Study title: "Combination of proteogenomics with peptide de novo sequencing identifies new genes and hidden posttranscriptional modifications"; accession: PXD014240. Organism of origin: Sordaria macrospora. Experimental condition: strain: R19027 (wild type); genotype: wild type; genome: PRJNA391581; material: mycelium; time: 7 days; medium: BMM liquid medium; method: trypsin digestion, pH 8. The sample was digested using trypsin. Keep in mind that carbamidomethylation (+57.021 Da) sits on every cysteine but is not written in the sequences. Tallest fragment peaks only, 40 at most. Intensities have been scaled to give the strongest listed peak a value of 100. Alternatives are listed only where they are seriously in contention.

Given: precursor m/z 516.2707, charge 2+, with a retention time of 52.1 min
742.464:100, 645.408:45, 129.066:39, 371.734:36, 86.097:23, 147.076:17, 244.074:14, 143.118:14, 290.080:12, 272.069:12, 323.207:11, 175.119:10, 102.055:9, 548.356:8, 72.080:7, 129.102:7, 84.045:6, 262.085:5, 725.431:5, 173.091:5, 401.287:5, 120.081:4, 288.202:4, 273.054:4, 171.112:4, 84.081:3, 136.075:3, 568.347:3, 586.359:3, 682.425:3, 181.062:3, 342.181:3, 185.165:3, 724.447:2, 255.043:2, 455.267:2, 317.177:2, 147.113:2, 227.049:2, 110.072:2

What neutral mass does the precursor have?
Neutral mass = 2 × (m/z − 1.00728) = 1030.527 Da.

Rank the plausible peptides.
ECPPFLLR
ID confidence: 0.99

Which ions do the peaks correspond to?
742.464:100 [y6], 645.408:45 [y5], 129.066:39 [n/a], 371.734:36 [y6^2], 86.097:23 [L/I immonium], 147.076:17 [n/a], 244.074:14 [n/a], 143.118:14 [n/a], 290.080:12 [b2], 272.069:12 [b2-18], 323.207:11 [y5^2], 175.119:10 [y1], 102.055:9 [a1], 548.356:8 [y4], 72.080:7 [n/a], 129.102:7 [n/a], 84.045:6 [E-18 immonium], 262.085:5 [a2], 725.431:5 [y6-17], 173.091:5 [n/a], 401.287:5 [y3], 120.081:4 [F immonium], 288.202:4 [y2], 273.054:4 [n/a], 171.112:4 [n/a], 84.081:3 [n/a], 136.075:3 [n/a], 568.347:3 [PPFLL internal], 586.359:3 [n/a], 682.425:3 [n/a], 181.062:3 [n/a], 342.181:3 [PPF internal], 185.165:3 [n/a], 724.447:2 [n/a], 255.043:2 [n/a], 455.267:2 [PPFL internal], 317.177:2 [n/a], 147.113:2 [n/a], 227.049:2 [n/a], 110.072:2 [n/a]

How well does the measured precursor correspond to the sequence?
Calc. m/z 516.2708, error -0.1 ppm.

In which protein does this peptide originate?
N-acetylglucosamine-induced protein 1 (SMACR_04809, A0A8S8ZYJ0), residues 67 to 74.

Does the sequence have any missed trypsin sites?
No missed sites.

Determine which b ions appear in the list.
b2.